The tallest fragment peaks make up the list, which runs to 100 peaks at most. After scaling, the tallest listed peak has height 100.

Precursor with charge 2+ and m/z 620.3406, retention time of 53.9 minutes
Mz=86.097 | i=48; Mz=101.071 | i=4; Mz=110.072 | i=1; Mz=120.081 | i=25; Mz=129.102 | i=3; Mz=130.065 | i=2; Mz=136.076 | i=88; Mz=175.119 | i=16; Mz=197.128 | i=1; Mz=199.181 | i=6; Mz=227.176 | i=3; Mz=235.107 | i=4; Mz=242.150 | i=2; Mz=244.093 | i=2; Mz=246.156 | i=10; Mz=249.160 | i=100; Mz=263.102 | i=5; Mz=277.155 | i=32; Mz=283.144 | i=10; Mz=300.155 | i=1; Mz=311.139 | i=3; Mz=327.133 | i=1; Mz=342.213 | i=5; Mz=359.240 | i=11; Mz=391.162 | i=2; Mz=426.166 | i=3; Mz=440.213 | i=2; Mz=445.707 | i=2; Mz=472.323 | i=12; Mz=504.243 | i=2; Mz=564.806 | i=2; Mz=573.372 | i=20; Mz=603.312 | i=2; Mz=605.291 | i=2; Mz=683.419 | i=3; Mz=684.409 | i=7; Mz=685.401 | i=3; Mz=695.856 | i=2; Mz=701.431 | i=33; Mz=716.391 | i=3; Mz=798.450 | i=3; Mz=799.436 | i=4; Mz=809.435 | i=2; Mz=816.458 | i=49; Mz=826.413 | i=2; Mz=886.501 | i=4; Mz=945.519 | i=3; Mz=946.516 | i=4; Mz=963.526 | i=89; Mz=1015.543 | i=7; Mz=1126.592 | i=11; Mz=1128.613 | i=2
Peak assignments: 86.097 is immonium L/I, 101.071 is immonium Q, 120.081 is immonium F, 136.076 is immonium Y, 175.119 is y1, 199.181 is LL-28 internal, 227.176 is LL internal, 235.107 is FD-28 internal, 244.093 is DQ internal, 246.156 is y2, 249.160 is a2, 263.102 is FD internal, 277.155 is b2, 283.144 is YF-28 internal, 311.139 is YF internal, 342.213 is y3-17, 359.240 is y3, 391.162 is FDQ internal, 426.166 is YFD internal, 472.323 is y4, 573.372 is y5, 683.419 is y6-18, 684.409 is y6-17, 701.431 is y6, 798.450 is y7-18, 799.436 is y7-17, 816.458 is y7, 945.519 is y8-18, 946.516 is y8-18 M+1, 963.526 is y8, 1126.592 is y9
Interpretation: LYFDQTLLAR - 99%
Chemical formula: C58H90N14O16
Monoisotopic mass: 1238.6659 Da
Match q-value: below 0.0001
Protein match: SnoaL-like domain-containing protein (FRAAL5602, Q0RE76)
Measured neutral mass: 1238.667 Da
Order not fixed by the main ion series: none

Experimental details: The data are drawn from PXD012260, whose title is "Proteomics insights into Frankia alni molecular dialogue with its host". The biological material was derived from Frankia alni ACN14a. Enzymatic digestion was performed using trypsin. MS instrument: Q Exactive.